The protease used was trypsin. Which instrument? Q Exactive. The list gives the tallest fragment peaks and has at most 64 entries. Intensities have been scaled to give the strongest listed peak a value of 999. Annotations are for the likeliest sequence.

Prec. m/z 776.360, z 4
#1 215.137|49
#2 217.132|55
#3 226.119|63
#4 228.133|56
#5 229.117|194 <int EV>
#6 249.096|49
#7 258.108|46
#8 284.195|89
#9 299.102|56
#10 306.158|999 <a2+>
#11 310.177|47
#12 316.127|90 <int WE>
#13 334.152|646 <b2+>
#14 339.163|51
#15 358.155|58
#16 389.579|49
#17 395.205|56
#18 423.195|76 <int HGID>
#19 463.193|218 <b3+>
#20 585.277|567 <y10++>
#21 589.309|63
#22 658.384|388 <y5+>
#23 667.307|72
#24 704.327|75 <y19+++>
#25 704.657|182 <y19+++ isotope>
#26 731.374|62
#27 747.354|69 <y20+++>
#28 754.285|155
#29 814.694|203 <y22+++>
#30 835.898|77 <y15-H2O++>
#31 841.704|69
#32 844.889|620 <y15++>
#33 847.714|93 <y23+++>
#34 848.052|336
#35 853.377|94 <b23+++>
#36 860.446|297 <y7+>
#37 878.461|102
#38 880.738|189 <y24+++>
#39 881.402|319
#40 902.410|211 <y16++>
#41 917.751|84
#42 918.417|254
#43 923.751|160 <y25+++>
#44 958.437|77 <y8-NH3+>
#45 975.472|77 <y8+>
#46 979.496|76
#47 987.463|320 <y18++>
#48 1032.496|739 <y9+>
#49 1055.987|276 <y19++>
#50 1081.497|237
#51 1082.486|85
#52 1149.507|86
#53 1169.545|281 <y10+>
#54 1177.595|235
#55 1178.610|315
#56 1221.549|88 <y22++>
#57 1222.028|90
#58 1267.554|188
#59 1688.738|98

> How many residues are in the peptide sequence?
Length: 27 residues.

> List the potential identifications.
FWEVVSDEHGIDPTGTYHGDSDLQLER
Conf.: confident

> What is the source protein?
Tubulin beta chain (PANT1444_LOCUS3371, A0A7S0E3J5), residues 20 to 46.

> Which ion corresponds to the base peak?
m/z: 306.158 | Ion: a2+ | Description: the first 2 residues (FW), charge 1+, minus CO

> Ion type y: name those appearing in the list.
y5, y7, y8, y9, y10, y15, y16, y18, y19, y20, y22, y23, y24 and y25.

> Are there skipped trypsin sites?
The peptide contains none.